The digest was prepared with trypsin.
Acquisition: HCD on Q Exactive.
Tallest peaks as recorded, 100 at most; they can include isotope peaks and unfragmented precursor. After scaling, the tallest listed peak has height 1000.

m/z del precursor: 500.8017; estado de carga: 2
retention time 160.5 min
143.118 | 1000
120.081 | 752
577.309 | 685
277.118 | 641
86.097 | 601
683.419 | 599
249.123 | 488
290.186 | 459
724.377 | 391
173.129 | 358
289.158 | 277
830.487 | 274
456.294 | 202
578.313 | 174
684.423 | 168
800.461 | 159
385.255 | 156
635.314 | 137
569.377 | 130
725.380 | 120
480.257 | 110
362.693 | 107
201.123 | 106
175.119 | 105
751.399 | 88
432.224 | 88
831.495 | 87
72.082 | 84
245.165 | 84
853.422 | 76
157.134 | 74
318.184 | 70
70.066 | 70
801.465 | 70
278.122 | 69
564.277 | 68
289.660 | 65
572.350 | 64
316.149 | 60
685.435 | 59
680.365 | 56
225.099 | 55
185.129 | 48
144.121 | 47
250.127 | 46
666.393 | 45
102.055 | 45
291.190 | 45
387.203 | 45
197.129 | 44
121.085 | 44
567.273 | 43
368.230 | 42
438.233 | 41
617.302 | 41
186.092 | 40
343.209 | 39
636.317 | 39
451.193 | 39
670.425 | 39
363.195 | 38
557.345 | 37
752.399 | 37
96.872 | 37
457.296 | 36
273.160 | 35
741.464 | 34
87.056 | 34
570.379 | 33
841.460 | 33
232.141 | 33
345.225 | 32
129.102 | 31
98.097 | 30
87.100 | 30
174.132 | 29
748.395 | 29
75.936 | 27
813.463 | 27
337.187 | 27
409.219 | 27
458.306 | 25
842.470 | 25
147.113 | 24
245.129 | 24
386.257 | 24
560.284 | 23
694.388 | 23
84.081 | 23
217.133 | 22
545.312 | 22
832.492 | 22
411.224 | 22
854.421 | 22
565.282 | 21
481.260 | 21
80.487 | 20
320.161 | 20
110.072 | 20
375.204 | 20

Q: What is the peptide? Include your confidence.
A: (+57.02)-LFNLAPLR
Match confidence: probable

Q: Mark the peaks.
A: 70.066 -> imm(P), 86.097 -> imm(L/I), 87.056 -> imm(N), 87.100 -> imm(L/I) M+1, 120.081 -> imm(F), 121.085 -> imm(F) M+1, 143.118 -> a1, 144.121 -> a1 M+1, 157.134 -> int LA-CO, 175.119 -> y1, 185.129 -> int LA, 290.186 -> a2, 291.190 -> a2 M+1, 318.184 -> b2, 368.230 -> y3-NH3, 375.204 -> int FNL, 385.255 -> y3, 386.257 -> y3 M+1, 432.224 -> b3, 456.294 -> y4, 457.296 -> y4 M+1, 545.312 -> b4, 569.377 -> y5, 570.379 -> y5 M+1, 666.393 -> y6-NH3, 683.419 -> y6, 684.423 -> y6 M+1, 813.463 -> y7-NH3, 830.487 -> y7, 831.495 -> y7 M+1, 832.492 -> y7 M+2

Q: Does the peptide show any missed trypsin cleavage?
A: There are none.

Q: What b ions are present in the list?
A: b2, b3 and b4.

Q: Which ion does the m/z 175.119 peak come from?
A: The peak at m/z 175.119 is y1: the last residue (R), charge 1+.